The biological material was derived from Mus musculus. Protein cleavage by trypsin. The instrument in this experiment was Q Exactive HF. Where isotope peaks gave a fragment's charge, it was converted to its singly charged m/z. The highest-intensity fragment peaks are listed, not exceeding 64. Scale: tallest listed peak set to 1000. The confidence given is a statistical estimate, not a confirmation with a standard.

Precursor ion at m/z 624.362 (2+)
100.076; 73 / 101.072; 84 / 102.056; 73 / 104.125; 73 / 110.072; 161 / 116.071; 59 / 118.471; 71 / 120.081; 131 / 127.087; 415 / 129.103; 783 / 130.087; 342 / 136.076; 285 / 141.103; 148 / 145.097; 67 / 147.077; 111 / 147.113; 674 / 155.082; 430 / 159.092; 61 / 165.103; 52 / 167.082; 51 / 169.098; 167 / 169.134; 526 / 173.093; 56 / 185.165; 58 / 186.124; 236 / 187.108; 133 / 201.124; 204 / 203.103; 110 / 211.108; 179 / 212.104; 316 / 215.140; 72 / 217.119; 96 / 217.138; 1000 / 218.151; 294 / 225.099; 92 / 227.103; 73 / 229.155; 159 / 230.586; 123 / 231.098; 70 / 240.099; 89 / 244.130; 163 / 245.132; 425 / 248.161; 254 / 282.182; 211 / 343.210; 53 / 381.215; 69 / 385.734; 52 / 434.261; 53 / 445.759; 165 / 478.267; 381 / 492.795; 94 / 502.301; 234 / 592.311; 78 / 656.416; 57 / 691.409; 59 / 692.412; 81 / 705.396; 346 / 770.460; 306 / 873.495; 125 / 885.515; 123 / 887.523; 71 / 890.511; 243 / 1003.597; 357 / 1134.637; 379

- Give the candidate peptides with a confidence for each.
  IMLK[+57.0215]LNPYAK
Match confidence: 90%

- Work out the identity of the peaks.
  a2 217.138 | y1-H2O 129.103 | y1 147.113 | b2 245.132 | y4 478.267 | y9 1134.637 | y8 1003.597 | y6 705.396 | y1-NH3 130.087 | internal NP 212.104 | b6 770.460 | y2 218.151 | imm Y 136.076 | y7 890.511 | y8^2+ 502.301 | y2-NH3 201.124 | y7^2+ 445.759 | y5 592.311 | y3 381.215 | b5 656.416 | b7^2+ 434.261 | b6^2+ 385.734

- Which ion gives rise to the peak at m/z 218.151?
  m/z: 218.151 | Ion: y2 | Description: the last 2 residues (AK), charge 1+

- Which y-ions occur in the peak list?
  y1, y2, y3, y4, y5, y6, y7, y8 and y9.

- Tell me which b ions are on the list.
  b2, b5, b6 and b7.

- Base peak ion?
  The m/z 217.138 peak is a2, meaning the first 2 residues (IM), charge 1+, minus CO.